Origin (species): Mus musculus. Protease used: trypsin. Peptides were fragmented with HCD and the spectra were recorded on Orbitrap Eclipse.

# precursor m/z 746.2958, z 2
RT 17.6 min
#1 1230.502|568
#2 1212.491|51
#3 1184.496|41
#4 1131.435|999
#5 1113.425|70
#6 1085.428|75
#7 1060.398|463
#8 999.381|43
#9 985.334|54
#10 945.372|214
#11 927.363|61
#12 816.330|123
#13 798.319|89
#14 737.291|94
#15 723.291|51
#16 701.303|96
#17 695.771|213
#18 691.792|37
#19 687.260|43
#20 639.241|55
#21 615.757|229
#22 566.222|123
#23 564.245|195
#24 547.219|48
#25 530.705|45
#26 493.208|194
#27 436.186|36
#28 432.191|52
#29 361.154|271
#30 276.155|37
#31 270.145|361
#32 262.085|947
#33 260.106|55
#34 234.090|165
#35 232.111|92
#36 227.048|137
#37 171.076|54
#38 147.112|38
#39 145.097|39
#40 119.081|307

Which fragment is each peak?
y1 +K: 147.112
y2 +E: 276.155
y3 +C[Carbamidomethyl]: 436.186
y4 +G: 493.208
y5 +A: 564.245
y6 +H: 701.303
y7 +S[Formyl]: 816.330
y8 +E: 945.372
y9 +D: 1060.398
y9^2: 530.705
y10 +A: 1131.435
y10^2: 566.222
y11 +V: 1230.502
y11^2: 615.757
y12^2 +C[Carbamidomethyl]: 695.771
b2 +TC[Carbamidomethyl]: 262.085
b3 +V: 361.154
b4 +A: 432.191
b5 +D: 547.219
b9: 999.381
y7-H2O: 798.319
y8-H2O: 927.363
y10-H2O: 1113.425
y11-H2O: 1212.491
y12-NH3^2: 687.260
a2: 234.090
p-H2O^2: 737.291
internal-C[Carbamidomethyl]V-CO: 232.111
internal-C[Carbamidomethyl]V: 260.106

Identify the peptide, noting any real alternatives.
TC[Carbamidomethyl]VADES[Formyl]HAGC[Carbamidomethyl]EK (prob. 90%)